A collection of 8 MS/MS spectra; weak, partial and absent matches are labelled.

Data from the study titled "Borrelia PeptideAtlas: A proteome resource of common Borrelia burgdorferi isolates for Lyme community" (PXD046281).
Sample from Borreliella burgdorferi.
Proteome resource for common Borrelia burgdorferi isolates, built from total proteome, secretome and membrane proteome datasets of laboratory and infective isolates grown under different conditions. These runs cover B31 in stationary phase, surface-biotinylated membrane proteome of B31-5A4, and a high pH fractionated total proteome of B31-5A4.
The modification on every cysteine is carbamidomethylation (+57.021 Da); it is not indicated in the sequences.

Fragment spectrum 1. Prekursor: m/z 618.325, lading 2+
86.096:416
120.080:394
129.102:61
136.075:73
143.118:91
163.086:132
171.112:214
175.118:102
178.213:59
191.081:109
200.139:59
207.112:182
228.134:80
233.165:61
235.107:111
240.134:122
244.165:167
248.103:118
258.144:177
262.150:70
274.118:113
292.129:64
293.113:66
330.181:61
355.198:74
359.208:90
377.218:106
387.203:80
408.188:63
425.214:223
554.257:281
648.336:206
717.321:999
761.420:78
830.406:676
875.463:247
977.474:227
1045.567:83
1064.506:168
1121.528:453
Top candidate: [+42.0106]-FGINIFEQPK isolated at M+1
Match probability: 0.99
Elemental formula: C59H87N13O16
Assignments: y2 +PK at 244.165, y5 +FEQ at 648.336, y6 +I at 761.420, y7 +N at 875.463, y9 +GI at 1045.567, y1-H2O at 129.102, y3-NH3 at 355.198, immonium L/I at 86.096, immonium F at 120.080

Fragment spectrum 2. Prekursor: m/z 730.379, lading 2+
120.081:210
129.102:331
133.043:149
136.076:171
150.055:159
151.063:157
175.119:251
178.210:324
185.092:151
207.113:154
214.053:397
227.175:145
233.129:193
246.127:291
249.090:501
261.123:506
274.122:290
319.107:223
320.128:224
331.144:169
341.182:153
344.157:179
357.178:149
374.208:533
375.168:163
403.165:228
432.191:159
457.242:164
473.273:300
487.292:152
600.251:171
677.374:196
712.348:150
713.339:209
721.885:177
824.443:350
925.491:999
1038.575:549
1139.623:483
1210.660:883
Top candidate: TM[+15.9949]ATITFQNLFR isolated at M+1
Match probability: 0.99
Elemental formula: C65H103N17O19S
Assignments: y1 +R at 175.119, y5 at 677.374, y6 +F at 824.443, y7 +T at 925.491, y8 +I at 1038.575, y9 +T at 1139.623, y10 +A at 1210.660, b2 +TM[+15.9949] at 249.090, b3 +A at 320.128, b2-CH4SO at 185.092, b4-CH4SO at 357.178, b4-H2O at 403.165, immonium F at 120.081

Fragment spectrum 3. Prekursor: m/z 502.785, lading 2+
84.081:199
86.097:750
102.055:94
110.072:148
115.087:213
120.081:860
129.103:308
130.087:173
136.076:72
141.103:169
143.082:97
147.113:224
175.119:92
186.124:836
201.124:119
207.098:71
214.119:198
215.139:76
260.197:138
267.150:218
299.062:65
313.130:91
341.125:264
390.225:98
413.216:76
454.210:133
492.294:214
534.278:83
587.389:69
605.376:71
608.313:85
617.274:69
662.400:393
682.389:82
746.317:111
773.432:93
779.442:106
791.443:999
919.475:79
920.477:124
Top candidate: NVM[+15.9949]GQAIKK
Match probability: 0.90
Elemental formula: C42H77N13O13S
Assignments: y1 +K at 147.113, y5 at 587.389, y7 +M[+15.9949]G at 791.443, b2 +NV at 214.119, b6 at 617.274, y1-H2O at 129.103, y1-NH3 at 130.087, a2 at 186.124, immonium K-NH3 at 84.081, immonium L/I at 86.097

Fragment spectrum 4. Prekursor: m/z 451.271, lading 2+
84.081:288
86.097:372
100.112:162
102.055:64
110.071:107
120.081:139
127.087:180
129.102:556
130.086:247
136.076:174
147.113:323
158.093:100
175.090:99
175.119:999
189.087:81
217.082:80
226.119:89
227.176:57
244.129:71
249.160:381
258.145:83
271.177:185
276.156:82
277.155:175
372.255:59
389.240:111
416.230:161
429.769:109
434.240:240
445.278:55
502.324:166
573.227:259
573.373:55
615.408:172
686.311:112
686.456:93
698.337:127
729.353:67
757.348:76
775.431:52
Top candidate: [+42.0106]-ATAILIEK isolated at M+1
Match probability: 0.90
Elemental formula: C41H73N9O13
Assignments: y1 +K at 147.113, y2 +E at 276.156, y3 +I at 389.240, y4 +L at 502.324, y5 +I at 615.408, y1-H2O at 129.102, y1-NH3 at 130.086, a3 at 258.145, immonium K-NH3 at 84.081, immonium L/I at 86.097, immonium E at 102.055

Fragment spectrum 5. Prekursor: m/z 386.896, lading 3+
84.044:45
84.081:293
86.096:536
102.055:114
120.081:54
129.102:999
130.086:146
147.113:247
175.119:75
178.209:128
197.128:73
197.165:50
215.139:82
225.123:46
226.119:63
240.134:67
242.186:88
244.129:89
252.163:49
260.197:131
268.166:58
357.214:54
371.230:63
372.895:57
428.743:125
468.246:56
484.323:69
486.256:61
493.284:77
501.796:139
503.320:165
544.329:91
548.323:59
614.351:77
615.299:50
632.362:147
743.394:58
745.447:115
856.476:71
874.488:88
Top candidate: [+42.0106]-LKELEDKIK isolated at M+1
Match probability: 0.90
Elemental formula: C52H92N12O17
Assignments: y1 +K at 147.113, y2 +I at 260.197, y4 +DK at 503.320, y4²⁺ at 252.163, y5 +E at 632.362, y6 +L at 745.447, y7 +E at 874.488, y8²⁺ +K at 501.796, y1-H2O at 129.102, y1-NH3 at 130.086, y2-H2O at 242.186, y5-H2O at 614.351, y7-H2O at 856.476, y7-H2O²⁺ at 428.743, y8-NH3²⁺ at 493.284, internal-DK at 244.129, internal-DKI at 357.214, internal-KEL at 371.230, internal-LEDK at 486.256, immonium E-H2O at 84.044, immonium K-NH3 at 84.081, immonium L/I at 86.096, immonium E at 102.055

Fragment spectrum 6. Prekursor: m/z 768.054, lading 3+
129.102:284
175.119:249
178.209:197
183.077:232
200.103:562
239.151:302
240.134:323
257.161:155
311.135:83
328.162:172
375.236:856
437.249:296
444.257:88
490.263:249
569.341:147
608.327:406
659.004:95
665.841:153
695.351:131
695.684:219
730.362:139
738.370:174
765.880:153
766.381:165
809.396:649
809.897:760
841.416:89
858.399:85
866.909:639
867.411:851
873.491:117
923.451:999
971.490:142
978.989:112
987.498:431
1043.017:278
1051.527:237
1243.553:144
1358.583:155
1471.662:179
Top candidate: AQQKLDSAEDNLDVQRN[+0.9840]TVR isolated at M+1
Match probability: 0.98
Elemental formula: C93H157N31O37
Assignments: y1 +R at 175.119, y3 +TV at 375.236, y4 +N[+0.9840] at 490.263, y7 +VQR at 873.491, y7²⁺ at 437.249, y10²⁺ +NLD at 608.327, y11²⁺ +D at 665.841, y12²⁺ +E at 730.362, y13²⁺ +A at 765.880, y14²⁺ +S at 809.396, y15²⁺ +D at 866.909, y16²⁺ +L at 923.451, y17²⁺ +K at 987.498, y18²⁺ +Q at 1051.527, b2 +AQ at 200.103, b3 +Q at 328.162, b5 +KL at 569.341, b9 at 971.490, y2-NH3 at 257.161, y15-NH3²⁺ at 858.399, y17-NH3²⁺ at 978.989, y18-NH3²⁺ at 1043.017, b2-NH3 at 183.077, b3-NH3 at 311.135, y13²⁺+i at 766.381, y14²⁺+i at 809.897, y15²⁺+i at 867.411

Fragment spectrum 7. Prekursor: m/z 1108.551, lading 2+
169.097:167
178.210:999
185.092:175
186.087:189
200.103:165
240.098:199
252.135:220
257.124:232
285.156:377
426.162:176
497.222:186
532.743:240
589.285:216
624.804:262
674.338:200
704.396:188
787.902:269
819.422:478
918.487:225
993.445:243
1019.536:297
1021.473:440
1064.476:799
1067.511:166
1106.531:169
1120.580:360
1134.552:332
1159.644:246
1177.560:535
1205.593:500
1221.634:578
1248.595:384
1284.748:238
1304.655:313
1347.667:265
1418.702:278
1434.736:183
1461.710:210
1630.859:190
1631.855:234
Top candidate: no confident match

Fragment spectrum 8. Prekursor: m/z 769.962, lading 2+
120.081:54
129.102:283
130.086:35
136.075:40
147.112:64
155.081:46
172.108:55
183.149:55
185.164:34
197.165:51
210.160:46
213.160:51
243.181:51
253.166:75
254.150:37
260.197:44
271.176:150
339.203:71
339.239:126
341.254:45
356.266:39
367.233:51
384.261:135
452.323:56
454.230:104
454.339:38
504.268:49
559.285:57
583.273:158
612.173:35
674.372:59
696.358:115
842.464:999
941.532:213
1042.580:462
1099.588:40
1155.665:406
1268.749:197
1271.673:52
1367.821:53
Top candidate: no confident match